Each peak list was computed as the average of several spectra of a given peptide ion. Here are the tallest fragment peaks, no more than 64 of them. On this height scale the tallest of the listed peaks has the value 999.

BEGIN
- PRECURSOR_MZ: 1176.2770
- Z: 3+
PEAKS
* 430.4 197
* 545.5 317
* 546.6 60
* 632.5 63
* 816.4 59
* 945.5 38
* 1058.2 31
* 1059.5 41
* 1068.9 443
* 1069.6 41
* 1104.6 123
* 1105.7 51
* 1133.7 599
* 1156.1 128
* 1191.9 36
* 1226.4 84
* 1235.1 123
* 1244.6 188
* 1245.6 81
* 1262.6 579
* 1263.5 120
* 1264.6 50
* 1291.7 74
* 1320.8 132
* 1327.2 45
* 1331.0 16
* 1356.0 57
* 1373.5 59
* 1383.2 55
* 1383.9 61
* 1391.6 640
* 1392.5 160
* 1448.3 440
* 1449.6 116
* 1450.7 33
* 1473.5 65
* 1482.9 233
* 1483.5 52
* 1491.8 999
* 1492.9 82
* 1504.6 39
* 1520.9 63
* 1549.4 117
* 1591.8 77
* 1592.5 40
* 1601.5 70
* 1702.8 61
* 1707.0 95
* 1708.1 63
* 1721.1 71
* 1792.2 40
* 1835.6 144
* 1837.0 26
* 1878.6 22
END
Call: ATSGALNFLGTASAEPLPSEEVALAALEAISDPSVK - fairly high, 90%
Modified residues: none
Chemical formula: C155H252N38O55
Explained peaks:
430.4,y4+
545.5,y5+
546.6,y5+ isotope
632.5,y6+
816.4,y8+
945.5,y9+
1059.5,y21-H2O++
1068.9,y21++
1104.6,b12+
1105.7,b12+ isotope
1226.4,b26-H2O++
1235.1,b26++
1244.6,b14-H2O+
1245.6,b14-H2O+ isotope
1262.6,b14+
1263.5,b14+ isotope
1291.7,b27++
1391.6,b15+ or b29++
1448.3,b30++
1482.9,b31-H2O++
1491.8,b31++
1549.4,b32++

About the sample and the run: Sampled organism(s): Schizosaccharomyces pombe. How were the ions fragmented? By CID. Expect fragment mass errors of up to 0.5 m/z.